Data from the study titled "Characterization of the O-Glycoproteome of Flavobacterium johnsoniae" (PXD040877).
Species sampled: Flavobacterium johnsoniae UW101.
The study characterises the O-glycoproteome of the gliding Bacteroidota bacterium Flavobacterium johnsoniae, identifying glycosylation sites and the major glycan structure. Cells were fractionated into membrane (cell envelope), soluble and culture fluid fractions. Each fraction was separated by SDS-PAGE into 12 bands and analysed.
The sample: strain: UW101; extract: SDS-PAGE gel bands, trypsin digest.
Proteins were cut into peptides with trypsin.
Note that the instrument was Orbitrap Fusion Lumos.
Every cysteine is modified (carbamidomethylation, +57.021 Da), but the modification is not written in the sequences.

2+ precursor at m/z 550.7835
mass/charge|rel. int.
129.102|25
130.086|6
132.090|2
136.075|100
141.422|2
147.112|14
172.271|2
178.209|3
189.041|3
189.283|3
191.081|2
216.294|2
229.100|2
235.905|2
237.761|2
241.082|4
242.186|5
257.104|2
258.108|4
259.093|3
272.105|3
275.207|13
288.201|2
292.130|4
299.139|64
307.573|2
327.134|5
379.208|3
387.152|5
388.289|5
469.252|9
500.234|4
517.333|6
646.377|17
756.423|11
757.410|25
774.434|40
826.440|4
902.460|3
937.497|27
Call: YYQEEIKK
ID confidence: confident
Elemental formula: C51H77N11O16
Calculated monoisotopic mass: 1099.5550 Da
Mass error: -2.3 ppm
Intensity explained: 90%
Bond coverage: 7 of 7
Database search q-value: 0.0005
Protein match: Septum formation initiator (Fjoh_0012, A5FP19)
Organism: Flavobacterium johnsoniae
Order not shown by the fragments: none
Ion assignments: y1-H2O (129.10); y1-NH3 (130.09); imm Y (136.08); y1 (147.11); int. EE-H2O (241.08); int. IK (242.19); int. QE (258.11); int. EE (259.09); y2 (275.21); int. YQ (292.13); a2 (299.14); b2 (327.13); y6-NH3²⁺ (379.21); int. QEE (387.15); y3 (388.29); y7²⁺ (469.25); int. QEEI (500.23); y4 (517.33); y5 (646.38); y6-H2O (756.42); y6-NH3 (757.41); y6 (774.43); y7 (937.50)